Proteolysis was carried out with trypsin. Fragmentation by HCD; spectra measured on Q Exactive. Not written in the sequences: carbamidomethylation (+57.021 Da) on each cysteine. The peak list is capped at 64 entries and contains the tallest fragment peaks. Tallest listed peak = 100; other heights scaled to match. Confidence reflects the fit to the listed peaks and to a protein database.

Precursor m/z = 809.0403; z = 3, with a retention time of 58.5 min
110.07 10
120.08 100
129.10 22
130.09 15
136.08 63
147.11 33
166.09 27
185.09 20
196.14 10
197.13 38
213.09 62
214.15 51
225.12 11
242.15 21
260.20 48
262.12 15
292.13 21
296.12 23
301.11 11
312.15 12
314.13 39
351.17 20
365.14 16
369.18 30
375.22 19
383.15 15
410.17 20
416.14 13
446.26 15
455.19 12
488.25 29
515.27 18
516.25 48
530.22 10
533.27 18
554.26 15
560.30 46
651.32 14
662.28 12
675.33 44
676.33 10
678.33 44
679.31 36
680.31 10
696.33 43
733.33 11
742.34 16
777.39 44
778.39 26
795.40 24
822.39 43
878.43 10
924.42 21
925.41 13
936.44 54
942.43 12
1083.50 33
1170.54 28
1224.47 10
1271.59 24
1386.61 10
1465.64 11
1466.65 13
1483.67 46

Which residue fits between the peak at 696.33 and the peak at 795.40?
The gap equals 99.07 and corresponds to valine (V), which has a residue mass of 99.07.

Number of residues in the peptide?
21 residues in total.

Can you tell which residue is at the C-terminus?
Lysine, i.e. K.

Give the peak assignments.
147.11 = y1 +K, 260.20 = y2 +L, 375.22 = y3 +D, 446.26 = y4 +A, 560.30 = y5 +N, 675.33 = y6 +D, 822.39 = y7 +F, 936.44 = y8 +N, 1083.50 = y9 +F, 1170.54 = y10 +S, 1271.59 = y11 +T, 1386.61 = y12 +D, 1483.67 = y13 +P, 742.34 = y13++, 242.15 = b2 +QL, 533.27 = b5 +SGF, 696.33 = b6 +Y, 795.40 = b7 +V, 942.43 = b8 +M(ox), 129.10 = y1-H2O, 130.09 = y1-NH3, 1465.64 = y13-H2O, 1466.65 = y13-NH3, 733.33 = y13-H2O++, 225.12 = b2-NH3, 312.15 = b3-NH3, 369.18 = b4-NH3, 515.27 = b5-H2O, 516.25 = b5-NH3, 678.33 = b6-H2O, 679.31 = b6-NH3, 777.39 = b7-H2O, 778.39 = b7-NH3, 878.43 = b8-CH4SO, 924.42 = b8-H2O, 925.41 = b8-NH3, 214.15 = a2, 185.09 = internal PD-CO, 213.09 = internal PD, 262.12 = internal FN, 292.13 = internal SGF, 296.12 = internal PDT-H2O, 301.11 = internal DNA, 314.13 = internal PDT, 416.14 = internal DNAD, 455.19 = internal SGFY, 662.28 = internal PDTSFN, 120.08 = immonium F, 136.08 = immonium Y

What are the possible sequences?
{"QLSGFYVM(ox)PDTSFNFDNADLK": 0.99}